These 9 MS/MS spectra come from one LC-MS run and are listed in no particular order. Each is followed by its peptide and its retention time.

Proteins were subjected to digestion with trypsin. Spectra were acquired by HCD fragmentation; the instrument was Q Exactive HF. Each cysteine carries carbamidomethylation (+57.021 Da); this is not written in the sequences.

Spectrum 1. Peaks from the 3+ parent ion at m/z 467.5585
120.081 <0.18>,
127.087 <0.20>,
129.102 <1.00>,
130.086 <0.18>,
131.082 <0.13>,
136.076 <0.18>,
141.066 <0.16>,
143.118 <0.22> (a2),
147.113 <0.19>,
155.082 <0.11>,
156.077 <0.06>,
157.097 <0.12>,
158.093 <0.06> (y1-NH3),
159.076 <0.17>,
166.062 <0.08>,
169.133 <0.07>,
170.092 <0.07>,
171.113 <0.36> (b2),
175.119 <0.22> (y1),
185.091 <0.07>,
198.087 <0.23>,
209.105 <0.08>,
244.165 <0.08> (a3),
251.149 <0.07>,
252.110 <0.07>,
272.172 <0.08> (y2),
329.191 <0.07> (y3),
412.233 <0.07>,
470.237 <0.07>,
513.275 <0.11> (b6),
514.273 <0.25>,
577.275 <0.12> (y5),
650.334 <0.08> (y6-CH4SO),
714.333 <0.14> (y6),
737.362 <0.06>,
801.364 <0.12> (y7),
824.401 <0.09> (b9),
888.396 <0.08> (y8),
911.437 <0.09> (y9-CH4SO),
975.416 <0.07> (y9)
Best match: IGTGPSSSHTM(ox)GPR
Estimated confidence: 0.99
Recorded at 11.6 min

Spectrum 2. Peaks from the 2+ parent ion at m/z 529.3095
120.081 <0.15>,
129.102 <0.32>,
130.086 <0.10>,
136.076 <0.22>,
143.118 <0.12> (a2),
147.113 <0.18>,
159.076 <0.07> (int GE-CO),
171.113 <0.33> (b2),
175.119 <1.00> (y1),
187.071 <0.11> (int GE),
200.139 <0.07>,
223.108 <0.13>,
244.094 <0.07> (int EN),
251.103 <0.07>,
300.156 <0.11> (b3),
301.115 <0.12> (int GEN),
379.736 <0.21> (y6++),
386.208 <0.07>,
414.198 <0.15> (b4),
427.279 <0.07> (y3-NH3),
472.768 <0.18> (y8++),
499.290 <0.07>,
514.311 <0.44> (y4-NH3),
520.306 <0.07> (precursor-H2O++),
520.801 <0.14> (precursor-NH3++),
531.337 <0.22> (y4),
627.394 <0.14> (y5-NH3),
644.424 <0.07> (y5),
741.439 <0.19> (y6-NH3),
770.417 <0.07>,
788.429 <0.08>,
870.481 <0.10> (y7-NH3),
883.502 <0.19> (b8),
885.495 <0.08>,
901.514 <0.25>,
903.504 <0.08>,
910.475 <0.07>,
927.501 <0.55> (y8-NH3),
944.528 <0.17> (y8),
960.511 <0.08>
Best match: IGENISIRR
Estimated confidence: 0.99
Recorded at 17.6 min

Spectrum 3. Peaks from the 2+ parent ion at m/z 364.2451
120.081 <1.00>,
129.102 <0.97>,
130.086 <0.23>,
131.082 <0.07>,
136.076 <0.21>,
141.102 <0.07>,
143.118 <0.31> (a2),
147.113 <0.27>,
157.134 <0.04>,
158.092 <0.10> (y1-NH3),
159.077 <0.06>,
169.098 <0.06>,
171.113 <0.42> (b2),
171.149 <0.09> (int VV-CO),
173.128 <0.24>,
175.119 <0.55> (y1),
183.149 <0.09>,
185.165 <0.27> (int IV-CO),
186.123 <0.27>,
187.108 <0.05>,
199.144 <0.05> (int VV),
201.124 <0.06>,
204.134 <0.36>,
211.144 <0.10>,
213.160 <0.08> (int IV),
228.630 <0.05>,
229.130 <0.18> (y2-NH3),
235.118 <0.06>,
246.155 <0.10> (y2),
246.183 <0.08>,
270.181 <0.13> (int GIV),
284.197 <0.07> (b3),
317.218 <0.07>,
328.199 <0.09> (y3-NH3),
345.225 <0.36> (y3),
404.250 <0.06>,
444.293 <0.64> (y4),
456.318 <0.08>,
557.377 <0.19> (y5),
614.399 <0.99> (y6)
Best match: IGIVVAR
Estimated confidence: 0.95
Recorded at 22.0 min

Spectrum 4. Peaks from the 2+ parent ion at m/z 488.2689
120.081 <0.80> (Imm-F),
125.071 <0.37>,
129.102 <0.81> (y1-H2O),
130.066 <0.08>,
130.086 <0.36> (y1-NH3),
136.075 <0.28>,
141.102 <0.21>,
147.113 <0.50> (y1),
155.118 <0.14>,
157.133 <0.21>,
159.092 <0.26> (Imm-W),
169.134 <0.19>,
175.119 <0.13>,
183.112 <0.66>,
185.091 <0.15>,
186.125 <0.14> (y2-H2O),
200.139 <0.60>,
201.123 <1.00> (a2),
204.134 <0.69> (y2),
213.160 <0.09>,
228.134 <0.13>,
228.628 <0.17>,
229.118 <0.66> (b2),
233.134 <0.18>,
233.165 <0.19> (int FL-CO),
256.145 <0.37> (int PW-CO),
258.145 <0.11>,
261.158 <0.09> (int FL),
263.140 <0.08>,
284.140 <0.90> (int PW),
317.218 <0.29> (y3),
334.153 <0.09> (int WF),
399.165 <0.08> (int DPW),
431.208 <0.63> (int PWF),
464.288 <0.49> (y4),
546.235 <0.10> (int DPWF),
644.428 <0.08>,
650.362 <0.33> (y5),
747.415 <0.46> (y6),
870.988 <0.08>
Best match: IDPWFLGK
Estimated confidence: 0.99
Recorded at 35.5 min

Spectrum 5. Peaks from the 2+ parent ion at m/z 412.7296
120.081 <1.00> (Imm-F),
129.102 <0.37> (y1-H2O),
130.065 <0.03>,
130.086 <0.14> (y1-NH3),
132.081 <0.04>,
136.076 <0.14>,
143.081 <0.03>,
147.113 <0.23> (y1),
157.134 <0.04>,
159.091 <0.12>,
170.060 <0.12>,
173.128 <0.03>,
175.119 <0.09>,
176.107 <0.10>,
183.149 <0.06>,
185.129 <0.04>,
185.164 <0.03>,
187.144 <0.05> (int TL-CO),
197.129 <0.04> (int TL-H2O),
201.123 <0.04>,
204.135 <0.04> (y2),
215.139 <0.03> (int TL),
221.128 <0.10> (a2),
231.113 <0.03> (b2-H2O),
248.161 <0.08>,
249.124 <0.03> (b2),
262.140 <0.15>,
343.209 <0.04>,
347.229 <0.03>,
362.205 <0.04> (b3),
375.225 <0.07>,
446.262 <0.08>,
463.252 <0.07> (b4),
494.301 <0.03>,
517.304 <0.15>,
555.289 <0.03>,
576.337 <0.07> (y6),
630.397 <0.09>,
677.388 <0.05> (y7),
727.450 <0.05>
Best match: FTLTGTGK
Estimated confidence: 0.99
Recorded at 20.0 min

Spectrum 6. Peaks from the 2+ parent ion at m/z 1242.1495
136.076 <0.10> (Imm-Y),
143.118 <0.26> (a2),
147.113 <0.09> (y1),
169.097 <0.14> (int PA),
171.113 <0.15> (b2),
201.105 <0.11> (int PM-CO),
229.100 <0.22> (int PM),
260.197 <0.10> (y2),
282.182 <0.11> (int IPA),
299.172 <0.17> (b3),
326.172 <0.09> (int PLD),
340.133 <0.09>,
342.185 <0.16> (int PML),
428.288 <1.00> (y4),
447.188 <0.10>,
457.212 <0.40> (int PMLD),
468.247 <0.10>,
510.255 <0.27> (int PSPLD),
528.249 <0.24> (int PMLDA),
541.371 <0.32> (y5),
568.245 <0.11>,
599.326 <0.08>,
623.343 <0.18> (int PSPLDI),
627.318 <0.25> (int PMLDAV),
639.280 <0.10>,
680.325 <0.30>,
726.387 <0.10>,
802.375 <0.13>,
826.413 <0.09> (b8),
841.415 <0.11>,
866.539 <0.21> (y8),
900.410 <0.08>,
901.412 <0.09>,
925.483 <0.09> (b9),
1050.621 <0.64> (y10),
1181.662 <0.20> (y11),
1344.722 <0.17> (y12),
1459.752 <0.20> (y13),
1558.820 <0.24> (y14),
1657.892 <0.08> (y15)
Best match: GIQPMLDAVVDYMPSPLDIPAIK
Estimated confidence: 0.99
Recorded at 49.7 min

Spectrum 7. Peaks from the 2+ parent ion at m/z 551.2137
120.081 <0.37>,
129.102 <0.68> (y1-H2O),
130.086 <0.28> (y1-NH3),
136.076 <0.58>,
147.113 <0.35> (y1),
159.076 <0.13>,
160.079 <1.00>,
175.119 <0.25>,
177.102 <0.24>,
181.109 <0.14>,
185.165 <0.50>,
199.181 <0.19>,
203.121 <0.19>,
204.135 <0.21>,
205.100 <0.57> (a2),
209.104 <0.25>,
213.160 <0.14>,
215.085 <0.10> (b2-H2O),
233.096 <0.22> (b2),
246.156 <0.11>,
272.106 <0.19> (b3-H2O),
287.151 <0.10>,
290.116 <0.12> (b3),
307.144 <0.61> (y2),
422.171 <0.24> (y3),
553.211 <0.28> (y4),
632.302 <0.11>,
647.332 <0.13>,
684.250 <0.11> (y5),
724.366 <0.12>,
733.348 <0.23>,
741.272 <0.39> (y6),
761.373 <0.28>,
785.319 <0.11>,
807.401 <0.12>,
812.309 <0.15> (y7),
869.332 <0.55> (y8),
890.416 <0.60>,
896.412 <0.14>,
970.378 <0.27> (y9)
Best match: MTGAGMMDCK
Estimated confidence: 0.99
Recorded at 17.3 min

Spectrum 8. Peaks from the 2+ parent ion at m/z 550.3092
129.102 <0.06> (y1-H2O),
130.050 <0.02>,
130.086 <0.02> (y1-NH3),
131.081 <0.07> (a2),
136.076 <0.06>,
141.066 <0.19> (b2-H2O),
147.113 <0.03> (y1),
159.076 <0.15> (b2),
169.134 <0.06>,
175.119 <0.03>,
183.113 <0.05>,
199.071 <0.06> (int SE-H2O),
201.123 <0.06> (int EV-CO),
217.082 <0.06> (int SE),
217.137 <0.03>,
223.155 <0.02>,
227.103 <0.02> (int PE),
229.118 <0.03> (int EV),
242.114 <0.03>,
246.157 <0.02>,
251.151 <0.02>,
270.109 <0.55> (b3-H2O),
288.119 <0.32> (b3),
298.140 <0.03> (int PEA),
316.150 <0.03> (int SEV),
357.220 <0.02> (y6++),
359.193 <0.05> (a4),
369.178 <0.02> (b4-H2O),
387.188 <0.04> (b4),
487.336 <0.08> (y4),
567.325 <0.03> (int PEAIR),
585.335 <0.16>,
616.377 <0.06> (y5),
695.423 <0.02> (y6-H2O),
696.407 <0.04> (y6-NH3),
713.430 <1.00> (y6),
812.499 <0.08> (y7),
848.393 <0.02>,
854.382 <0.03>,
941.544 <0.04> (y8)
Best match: ASEVPEAIRK
Estimated confidence: 0.99
Recorded at 14.7 min

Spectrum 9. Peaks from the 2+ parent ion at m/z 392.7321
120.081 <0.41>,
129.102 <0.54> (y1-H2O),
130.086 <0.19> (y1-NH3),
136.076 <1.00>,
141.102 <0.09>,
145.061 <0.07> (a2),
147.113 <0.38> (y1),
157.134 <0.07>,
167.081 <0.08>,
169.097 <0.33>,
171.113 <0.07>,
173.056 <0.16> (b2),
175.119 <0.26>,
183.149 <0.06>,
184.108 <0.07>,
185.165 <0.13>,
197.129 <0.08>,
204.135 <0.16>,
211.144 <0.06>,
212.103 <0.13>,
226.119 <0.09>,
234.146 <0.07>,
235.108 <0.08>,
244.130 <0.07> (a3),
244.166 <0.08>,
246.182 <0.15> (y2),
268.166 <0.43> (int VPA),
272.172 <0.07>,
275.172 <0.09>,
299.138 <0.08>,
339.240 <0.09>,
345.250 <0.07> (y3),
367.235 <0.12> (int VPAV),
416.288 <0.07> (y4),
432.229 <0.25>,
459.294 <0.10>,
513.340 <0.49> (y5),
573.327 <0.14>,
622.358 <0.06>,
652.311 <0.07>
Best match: DGVPAVVK
Estimated confidence: 0.99
Recorded at 18.3 min